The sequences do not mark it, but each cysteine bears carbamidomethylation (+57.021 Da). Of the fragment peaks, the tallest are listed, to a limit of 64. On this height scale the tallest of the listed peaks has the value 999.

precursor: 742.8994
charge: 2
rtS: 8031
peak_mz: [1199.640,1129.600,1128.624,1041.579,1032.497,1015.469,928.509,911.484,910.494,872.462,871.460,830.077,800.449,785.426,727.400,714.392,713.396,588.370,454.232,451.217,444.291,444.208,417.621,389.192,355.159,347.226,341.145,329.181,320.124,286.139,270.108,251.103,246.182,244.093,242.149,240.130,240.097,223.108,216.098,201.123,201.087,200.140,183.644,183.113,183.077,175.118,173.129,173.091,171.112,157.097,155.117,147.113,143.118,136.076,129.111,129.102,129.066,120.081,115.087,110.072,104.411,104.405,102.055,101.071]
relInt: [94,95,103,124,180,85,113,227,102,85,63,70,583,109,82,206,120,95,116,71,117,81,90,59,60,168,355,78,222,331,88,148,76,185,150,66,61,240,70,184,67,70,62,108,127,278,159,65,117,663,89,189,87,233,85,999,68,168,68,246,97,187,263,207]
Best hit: GVEASIQPDQITVK
P(correct): 99%
Mods: none; Matched intensity: 59%; Bond coverage: 11 of 13; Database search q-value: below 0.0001; Source protein: Large ribosomal subunit protein uL6 (rplF, Q7WRA8); Location: 14-27; Measured neutral mass: 1483.784 Da
Marked peaks: 129.102 a2, 157.097 b2, 800.449 y7, 341.145 internal QPD, 286.139 b3, 102.055 immonium E, 911.484 y8-NH3, 101.071 immonium Q, 714.392 y13²⁺, 147.113 y1, 244.093 internal DQ, 201.123 internal SI, 347.226 y3, 173.129 internal SI-CO, 242.149 internal IQ, 183.077 internal EA-H2O, 454.232 internal IQPD, 928.509 y8, 183.113 internal SI-H2O, 1128.624 y10, 910.494 y8-H2O, 588.370 y5, 444.208 b5, 329.181 internal SIQ, 246.182 y2, 216.098 internal DQ-CO, 201.087 internal EA, 173.091 internal EA-CO
Probable second peptide in the scan: SYSICSAPGDGVLR/2 at m/z 741.36, with 175.118 y1, 251.103 b2, 444.291 y4, 451.217 b4, 713.396 y7, 871.460 y9

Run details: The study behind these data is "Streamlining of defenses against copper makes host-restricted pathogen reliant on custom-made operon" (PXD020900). Sample origin: Bordetella bronchiseptica. Experimental condition: material: cells; medium: Stainer-Scholte medium. The sample was digested using trypsin. Acquired on Q Exactive.